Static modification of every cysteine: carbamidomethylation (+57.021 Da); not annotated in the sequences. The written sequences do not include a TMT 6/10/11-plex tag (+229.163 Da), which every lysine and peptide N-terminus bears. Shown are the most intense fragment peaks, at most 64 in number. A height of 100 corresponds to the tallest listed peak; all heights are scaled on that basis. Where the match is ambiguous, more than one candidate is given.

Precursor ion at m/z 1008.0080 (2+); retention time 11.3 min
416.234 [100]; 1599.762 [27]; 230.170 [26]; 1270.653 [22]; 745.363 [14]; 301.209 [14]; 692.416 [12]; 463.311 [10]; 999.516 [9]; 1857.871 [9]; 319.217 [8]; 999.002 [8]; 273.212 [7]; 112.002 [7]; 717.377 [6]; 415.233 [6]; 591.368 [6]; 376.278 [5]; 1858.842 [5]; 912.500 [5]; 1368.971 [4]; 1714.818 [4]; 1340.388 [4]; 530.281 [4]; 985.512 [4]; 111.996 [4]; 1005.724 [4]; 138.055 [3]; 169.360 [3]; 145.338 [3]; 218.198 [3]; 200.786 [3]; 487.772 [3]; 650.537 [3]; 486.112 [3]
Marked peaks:
230.17: tag ion
273.21: a1
301.21: b1
376.28: y1
416.23: b2
463.31: y2
530.28: b4
591.37: y3
692.42: y4
717.38: a6
745.36: b6
912.50: y6
999.00: precursor-H2O++
999.52: y7
1270.65: y10
1599.76: y14
1714.82: y15
Best match: AN(+0.98)GGSQPSSSGYTQSK
How sure: very high, 99%
Competing matches: n/a
Mods: deamidation on N2
Chemical formula: C78[13C]8H137N21[15N]2O32
Explained intensity: 78%
Cleavages seen: 10 of 15
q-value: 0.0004
Protein: Nuclear pore complex protein Nup50 (NUP50, A0A8V0YFU8)
Location: 157-172
Precursor neutral mass: 2014.001 Da

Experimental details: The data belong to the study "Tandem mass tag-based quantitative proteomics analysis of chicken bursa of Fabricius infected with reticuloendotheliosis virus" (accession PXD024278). The material is from Gallus gallus. Sample details: strain: specific-pathogen-free chicken; material: bursa of Fabricius; fraction: 8. Digestion enzyme: trypsin. The mass spectrometer used was Q Exactive Plus, with HCD as the fragmentation method.